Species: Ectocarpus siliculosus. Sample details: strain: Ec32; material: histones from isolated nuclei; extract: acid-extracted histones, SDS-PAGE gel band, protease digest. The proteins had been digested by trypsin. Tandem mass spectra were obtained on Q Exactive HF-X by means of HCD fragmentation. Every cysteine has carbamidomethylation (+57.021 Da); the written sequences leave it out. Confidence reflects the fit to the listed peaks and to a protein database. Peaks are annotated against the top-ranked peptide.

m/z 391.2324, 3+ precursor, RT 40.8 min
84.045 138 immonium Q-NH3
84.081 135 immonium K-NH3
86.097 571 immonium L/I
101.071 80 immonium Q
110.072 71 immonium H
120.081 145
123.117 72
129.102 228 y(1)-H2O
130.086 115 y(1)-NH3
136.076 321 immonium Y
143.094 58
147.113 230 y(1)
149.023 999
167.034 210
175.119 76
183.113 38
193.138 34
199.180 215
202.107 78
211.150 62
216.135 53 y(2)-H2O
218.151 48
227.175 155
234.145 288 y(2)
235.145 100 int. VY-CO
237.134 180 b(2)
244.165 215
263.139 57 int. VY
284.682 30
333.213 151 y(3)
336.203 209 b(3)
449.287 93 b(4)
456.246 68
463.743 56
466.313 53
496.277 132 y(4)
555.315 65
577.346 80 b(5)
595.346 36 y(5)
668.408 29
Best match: VHVLQVYVSK
Match probability: 0.99
Modifications: none
Molecular formula: C55H90N14O14
Bonds covered: 8 of 9
Organism: Ectocarpus siliculosus
Residues whose order the peaks leave open: V1-H2